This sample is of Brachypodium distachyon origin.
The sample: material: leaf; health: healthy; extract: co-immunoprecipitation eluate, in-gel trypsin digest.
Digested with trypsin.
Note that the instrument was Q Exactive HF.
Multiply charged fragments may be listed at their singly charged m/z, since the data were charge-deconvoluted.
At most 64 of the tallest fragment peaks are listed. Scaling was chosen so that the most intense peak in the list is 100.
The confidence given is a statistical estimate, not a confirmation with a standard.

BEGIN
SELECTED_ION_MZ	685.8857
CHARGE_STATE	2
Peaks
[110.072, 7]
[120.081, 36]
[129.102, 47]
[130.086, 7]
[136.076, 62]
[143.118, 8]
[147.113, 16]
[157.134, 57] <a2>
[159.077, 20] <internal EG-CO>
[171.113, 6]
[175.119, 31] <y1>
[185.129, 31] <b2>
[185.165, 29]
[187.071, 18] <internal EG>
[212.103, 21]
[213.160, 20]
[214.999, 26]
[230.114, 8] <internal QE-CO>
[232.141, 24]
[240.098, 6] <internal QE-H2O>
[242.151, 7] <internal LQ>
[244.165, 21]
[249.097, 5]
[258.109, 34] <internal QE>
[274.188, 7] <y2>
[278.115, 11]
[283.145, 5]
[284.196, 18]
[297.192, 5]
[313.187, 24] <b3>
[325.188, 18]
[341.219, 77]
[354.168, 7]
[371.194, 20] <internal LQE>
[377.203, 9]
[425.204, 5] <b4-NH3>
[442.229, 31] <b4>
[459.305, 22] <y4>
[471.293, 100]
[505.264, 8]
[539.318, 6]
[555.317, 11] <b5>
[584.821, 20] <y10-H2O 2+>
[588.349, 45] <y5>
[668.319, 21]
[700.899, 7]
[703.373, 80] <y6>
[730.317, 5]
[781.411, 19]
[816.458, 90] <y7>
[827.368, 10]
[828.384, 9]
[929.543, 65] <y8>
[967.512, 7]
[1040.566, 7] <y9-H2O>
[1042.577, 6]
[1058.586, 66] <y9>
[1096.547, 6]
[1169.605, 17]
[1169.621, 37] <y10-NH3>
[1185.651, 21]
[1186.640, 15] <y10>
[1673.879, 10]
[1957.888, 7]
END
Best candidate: ALQELIDEGKVR
Probability: 99%
Formula: C59H103N17O20 | Error: +0.2 ppm | Explained intensity: 50% | Bonds covered: 9 of 11 | Source protein: NADP-dependent oxidoreductase domain-containing protein (LOC100829984, I1GQB2) | Species: Brachypodium distachyon | Order taken from the database: A1-L2, G9-K10